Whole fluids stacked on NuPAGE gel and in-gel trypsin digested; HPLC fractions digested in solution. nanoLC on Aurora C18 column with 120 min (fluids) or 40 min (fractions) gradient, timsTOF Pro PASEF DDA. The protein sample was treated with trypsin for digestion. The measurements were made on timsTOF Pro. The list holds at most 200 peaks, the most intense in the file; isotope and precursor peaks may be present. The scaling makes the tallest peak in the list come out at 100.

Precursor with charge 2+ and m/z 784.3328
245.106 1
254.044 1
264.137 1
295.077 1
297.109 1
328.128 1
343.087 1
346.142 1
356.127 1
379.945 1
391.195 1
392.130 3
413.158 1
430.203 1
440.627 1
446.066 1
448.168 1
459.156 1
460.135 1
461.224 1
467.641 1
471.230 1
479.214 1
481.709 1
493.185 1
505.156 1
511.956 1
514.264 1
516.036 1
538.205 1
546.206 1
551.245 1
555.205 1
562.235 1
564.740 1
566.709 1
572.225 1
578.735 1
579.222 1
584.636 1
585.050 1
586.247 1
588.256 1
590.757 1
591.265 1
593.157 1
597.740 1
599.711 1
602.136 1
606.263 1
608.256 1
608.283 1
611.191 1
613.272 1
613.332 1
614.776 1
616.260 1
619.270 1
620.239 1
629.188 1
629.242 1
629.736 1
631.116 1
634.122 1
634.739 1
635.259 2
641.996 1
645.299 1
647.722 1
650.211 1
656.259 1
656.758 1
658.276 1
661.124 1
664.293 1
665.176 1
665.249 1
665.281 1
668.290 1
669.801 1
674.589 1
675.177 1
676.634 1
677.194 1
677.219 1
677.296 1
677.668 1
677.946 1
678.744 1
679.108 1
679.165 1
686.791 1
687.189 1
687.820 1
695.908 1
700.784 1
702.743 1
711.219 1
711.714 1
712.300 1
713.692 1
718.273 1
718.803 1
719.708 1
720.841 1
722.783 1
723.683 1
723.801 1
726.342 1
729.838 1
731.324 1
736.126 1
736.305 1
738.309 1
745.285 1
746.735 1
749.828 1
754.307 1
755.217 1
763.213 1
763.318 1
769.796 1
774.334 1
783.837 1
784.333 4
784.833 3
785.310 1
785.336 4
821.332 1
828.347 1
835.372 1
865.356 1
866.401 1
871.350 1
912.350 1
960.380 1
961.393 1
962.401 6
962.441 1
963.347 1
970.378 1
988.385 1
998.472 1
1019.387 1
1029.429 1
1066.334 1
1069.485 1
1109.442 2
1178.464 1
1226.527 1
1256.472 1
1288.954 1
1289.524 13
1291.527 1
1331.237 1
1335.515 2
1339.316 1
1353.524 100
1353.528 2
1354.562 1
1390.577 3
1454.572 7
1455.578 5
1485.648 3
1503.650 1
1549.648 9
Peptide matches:
- ITPM(+15.99)M(+15.99)PETEDSER (prob. 0.90)
Modified residues: oxidation on M4 and oxidation on M5
Calculated monoisotopic mass: 1566.6542 Da
Error: -2.0 ppm
Cleavages seen: 9 of 12
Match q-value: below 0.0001
From protein: Vitellogenin 3, phosvitinless (vtg3, A0A6P6KWK8)
Fragment assignments:
m/z 391.195: y3
m/z 481.709: y8++
m/z 588.256: b5-H2O
m/z 606.263: b5
m/z 635.259: y5
m/z 736.305: y6
m/z 784.333: precursor++
m/z 784.833: precursor++ M+1
m/z 785.336: precursor++ M+2
m/z 865.356: y7
m/z 962.401: y8
m/z 1109.442: y9
m/z 1256.472: y10
m/z 1289.524: y11-CH4SO
m/z 1335.515: y11-H2O
m/z 1353.528: y11
m/z 1390.577: y12-CH4SO
m/z 1454.572: y12
m/z 1455.578: y12 M+1